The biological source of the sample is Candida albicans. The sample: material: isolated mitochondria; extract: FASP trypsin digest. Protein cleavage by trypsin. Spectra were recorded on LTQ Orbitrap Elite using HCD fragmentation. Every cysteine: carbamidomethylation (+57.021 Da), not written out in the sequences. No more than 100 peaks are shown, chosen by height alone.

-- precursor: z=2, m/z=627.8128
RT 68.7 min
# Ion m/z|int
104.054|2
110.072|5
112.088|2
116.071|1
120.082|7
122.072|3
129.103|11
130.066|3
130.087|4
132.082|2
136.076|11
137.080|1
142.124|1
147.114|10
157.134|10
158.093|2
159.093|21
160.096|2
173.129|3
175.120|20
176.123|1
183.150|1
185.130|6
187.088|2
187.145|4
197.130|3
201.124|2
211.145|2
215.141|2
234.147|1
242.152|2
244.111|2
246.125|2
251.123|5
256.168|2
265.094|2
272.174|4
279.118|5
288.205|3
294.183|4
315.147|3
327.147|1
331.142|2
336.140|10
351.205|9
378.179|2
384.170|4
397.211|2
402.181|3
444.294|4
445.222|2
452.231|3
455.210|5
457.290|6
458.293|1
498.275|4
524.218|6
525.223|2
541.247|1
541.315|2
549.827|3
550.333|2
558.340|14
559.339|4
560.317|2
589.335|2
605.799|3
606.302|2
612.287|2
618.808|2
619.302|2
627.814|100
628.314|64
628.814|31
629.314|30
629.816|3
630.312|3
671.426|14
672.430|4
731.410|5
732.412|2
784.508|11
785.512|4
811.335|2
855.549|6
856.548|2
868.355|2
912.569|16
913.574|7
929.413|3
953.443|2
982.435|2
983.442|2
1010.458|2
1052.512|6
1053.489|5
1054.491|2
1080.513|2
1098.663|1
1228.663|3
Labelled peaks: 104.054 imm. M, 112.088 imm. R-NH3, 157.134 a2, 158.093 y1-NH3, 175.120 y1, 176.123 y1 iso1, 185.130 b2, 256.168 b3, 444.294 y4, 524.218 b5, 525.223 b5 iso1, 618.808 p-H2O++, 627.814 p++, 628.314 p++ iso1, 628.814 p++ iso2, 629.314 p++ iso3, 731.410 y7, 732.412 y7 iso1, 811.335 b8, 868.355 b9, 982.435 y9-NH3, 983.442 y9-NH3 iso1, 1052.512 a11, 1080.513 b11
ID: AIAMDGTEGLVR, carrying a sodium ion in place of a proton (+21.982 Da) at an undetermined site
Confidence in the match: 90%
Species: Candida albicans | Precursor neutral mass: 1253.611 Da